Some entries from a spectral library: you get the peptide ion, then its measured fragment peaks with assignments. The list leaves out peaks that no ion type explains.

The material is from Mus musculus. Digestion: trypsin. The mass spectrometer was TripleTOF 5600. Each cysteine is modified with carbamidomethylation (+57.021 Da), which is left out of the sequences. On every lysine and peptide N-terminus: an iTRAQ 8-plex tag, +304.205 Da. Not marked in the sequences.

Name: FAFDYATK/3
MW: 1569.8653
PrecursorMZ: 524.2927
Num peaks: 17
136.0758 999 Y immonium
191.1184 86 int AF-CO
219.1136 57 int AF
263.1034 113 int FD
305.2104 193 cleaved tag
334.1402 43 int AFD
424.2817 189 a_1
451.3142 413 y_1
452.2780 788 b_1
495.3208 94 a_2
552.3629 365 y_2
605.3875 100 y_3-H2O
623.4006 134 y_3
642.3860 53 a_3
670.3829 155 b_3
785.4083 945 b_4
948.4670 79 b_5
P(correct): 99%

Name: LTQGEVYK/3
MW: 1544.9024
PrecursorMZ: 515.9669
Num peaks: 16
102.0545 93 E immonium
136.0754 710 Y immonium
187.0713 157 int GE
305.2105 147 cleaved tag
390.3006 191 a_1
418.2928 986 b_1
451.3152 999 y_1
501.3326 465 b_2-H2O
519.3430 282 b_2
614.3789 934 y_2
647.4067 241 b_3
704.4215 426 b_4
713.4496 184 y_3
805.4682 194 a_5
833.4647 796 b_5
932.5463 90 b_6
P(correct): 90%

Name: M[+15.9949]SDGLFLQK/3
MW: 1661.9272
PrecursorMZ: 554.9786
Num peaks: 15
451.3145 882 y_1
452.2463 361 b_1
561.3608 187 y_2-H2O
562.3433 572 y_2-NH3
579.3734 499 y_2
590.3081 401 b_3-CH4SO
647.3262 489 b_4-CH4SO
654.3063 243 b_3
692.4554 227 y_3
711.3209 929 b_4
760.4152 425 b_5-CH4SO
796.4097 549 a_5
824.4075 999 b_5
907.4800 304 b_6-CH4SO
971.4781 445 b_6
P(correct): 99%

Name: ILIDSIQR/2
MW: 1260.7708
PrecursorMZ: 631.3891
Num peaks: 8
175.1188 983 y_1
286.1508 666 y_2-NH3
418.2943 999 b_1
503.2950 884 y_4
531.3832 346 b_2
731.3952 315 y_6
759.4900 274 b_4
844.4772 705 y_7
P(correct): 95%